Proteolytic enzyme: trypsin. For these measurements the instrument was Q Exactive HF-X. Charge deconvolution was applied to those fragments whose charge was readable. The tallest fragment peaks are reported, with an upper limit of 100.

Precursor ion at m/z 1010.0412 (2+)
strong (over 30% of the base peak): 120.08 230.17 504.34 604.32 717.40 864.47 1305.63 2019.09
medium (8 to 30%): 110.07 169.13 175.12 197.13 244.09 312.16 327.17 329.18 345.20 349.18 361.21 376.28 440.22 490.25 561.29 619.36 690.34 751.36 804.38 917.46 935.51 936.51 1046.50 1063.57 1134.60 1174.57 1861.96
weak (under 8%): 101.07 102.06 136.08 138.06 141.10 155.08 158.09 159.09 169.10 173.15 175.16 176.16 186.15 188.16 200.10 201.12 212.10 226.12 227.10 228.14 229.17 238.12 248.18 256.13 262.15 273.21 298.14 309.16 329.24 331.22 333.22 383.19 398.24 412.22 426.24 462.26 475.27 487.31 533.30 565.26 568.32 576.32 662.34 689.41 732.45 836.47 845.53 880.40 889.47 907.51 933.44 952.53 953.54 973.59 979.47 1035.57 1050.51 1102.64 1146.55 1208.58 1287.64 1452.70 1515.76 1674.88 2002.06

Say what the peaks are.
cleaved tag (230.17) | y2 (504.34) | p (2019.09) | y1 (376.28) | b2 (490.25) | b5 (804.38) | y3 (619.36) | b4 (690.34) | b1 (361.21) | b8 (1174.57) | b7 (1046.50) | b6 (917.46) | b3 (561.29) | Imm-Q (101.07) | a1 (333.22) | y2-NH3 (487.31) | a2 (462.26) | y4 (732.45) | y5 (845.53) | b11 (1515.76) | b9 (1287.64) | Imm-E (102.06) | a4 (662.34) | y7 (1102.64) | a6 (889.47) | y6 (973.59) | a3 (533.30)

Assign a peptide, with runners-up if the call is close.
[TMT6plex]-MEAENLEQLIDQK[TMT6plex]
Confidence: high

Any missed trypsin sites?
None present.

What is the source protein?
Laminin subunit gamma-1 (LAMC1, P11047), residues 1291 to 1303.

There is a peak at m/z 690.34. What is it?
mz=690.34; ion=b4; description=the first 4 residues (MEAE), charge 1+